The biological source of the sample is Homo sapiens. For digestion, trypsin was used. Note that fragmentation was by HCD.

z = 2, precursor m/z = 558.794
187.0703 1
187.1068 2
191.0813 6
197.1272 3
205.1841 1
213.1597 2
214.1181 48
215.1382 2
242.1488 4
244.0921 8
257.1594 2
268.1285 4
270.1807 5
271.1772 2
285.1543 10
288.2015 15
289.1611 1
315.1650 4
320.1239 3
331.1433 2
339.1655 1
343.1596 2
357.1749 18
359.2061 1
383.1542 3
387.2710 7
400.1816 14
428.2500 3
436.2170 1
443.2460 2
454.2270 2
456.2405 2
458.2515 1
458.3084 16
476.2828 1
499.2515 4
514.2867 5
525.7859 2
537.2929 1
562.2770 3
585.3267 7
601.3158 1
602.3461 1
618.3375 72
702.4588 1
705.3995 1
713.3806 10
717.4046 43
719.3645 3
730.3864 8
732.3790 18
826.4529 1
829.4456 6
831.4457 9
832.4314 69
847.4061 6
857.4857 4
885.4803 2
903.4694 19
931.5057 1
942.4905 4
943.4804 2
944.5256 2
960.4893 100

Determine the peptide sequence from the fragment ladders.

The neutral mass is 1115.573 Da for the 2+ precursor at m/z 558.794.

y ions read from the C-terminal end; the starting point is water plus a proton (19.018):
y2 288.2015: +269.1837 = a gap, perhaps L/I + R
y3 387.2710: +99.0695 = V
y4 458.3084: +71.0374 = A
y5 618.3375: +160.0291 = C(+57.02)
y6 717.4046: +99.0671 = V
y7 832.4314: +115.0268 = D
y8 903.4694: +71.0380 = A
y9 960.4893: +57.0199 = G
Beyond the last y ion, up to the whole peptide (MH+): 156.09 = a gap, perhaps R, or G + V

The b series goes from the N-terminus, and its starting value is a proton (1.007):
b2 214.1181: +213.1108 = a gap, perhaps G + R, or N + V
b3 285.1543: +71.0362 = A
b4 400.1816: +115.0273 = D
b5 499.2515: +99.0699 = V

What the steps support is {156.09}GADVC(cam)AV{269.1837}; they leave the rest open.

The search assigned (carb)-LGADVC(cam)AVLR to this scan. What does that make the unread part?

156.09 Da is (carb)-L, whose residues add up to 156.090.
269.1837 Da is LR, whose residues add up to 269.185.
Whole peptide: calculated 1115.576 Da, measured 1115.573.

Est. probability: 99%
Ions assigned:
187.0703,internal AD
213.1597,internal VL
214.1181,b(2)
244.0921,internal GAD
257.1594,a(3)
271.1772,y(2)-NH3
285.1543,b(3)
288.2015,y(2)
331.1433,internal VC(cam)A
343.1596,internal GADV
359.2061,y(6)²⁺
387.2710,y(3)
400.1816,b(4)
458.3084,y(4)
499.2515,b(5)
601.3158,y(5)-NH3
618.3375,y(5)
717.4046,y(6)
832.4314,y(7)
903.4694,y(8)
960.4893,y(9)